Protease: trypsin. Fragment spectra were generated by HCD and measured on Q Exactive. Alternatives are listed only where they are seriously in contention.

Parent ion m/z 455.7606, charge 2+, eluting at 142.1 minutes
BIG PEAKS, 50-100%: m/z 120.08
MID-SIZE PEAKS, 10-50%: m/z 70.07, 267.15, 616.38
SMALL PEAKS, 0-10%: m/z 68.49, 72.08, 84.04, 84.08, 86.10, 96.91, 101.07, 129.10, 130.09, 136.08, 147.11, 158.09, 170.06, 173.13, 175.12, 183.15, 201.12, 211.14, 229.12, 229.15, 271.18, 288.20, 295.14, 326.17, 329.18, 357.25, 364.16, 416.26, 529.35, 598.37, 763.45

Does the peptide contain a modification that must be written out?
None.

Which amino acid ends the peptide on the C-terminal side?
Arginine, written R.

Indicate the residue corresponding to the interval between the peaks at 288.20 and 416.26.
The difference is 128.06, which corresponds to glutamine (Q), residue mass 128.06.

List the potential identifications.
FFSLQLR, 0.99

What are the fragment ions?
120.08	F immonium
267.15	a2
616.38	y5
86.10	L/I immonium
175.12	y1
295.14	b2
529.35	y4
416.26	y3
201.12	internal SL
763.45	y6
288.20	y2
173.13	internal SL-CO
101.07	Q immonium
271.18	y2-NH3
364.16	b3-H2O
329.18	internal SLQ
598.37	y5-H2O
158.09	y1-NH3
84.04	Q-NH3 immonium